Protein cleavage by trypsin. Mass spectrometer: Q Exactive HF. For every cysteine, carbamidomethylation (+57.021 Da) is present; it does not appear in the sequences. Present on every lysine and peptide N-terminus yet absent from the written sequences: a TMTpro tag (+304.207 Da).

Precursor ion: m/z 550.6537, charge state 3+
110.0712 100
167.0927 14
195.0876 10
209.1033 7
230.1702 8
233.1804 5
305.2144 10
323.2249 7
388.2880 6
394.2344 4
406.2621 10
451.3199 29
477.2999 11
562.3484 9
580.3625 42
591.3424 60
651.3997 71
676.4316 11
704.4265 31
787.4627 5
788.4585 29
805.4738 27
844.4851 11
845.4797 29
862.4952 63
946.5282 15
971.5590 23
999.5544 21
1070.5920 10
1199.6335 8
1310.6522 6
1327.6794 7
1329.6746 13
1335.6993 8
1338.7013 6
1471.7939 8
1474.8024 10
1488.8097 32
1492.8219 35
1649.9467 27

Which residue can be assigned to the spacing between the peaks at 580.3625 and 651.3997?
The spacing comes out at 71.0372. That corresponds to alanine (A), residue mass 71.0371.

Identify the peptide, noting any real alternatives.
TANLTGHAEK [firm]

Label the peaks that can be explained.
110.07 immonium H
167.09 int GH-CO
195.09 int GH
209.10 int HA
305.21 tag ion
406.26 b1+
451.32 y1+
477.30 b2+
562.35 y2-H2O+
580.36 y2+
591.34 b3+
651.40 y3+
676.43 a4+
704.43 b4+
787.46 b5-H2O+
788.46 y4+
805.47 b5+
844.49 b6-H2O+
845.48 y5+
862.50 b6+
946.53 y6+
971.56 a7+
999.55 b7+
1070.59 b8+
1199.63 b9+
1649.95 precursor+

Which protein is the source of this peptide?
Ribosomal protein S6 kinase (Rps6ka5, D3ZY17), residues 33 to 42.

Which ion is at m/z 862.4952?
The ion at m/z 862.4952 is b6+, corresponding to the first 6 residues (TANLTG), charge 1+.

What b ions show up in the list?
b1, b2, b3, b4, b5, b6, b7, b8 and b9.

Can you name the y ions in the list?
y1, y2, y3, y4, y5 and y6.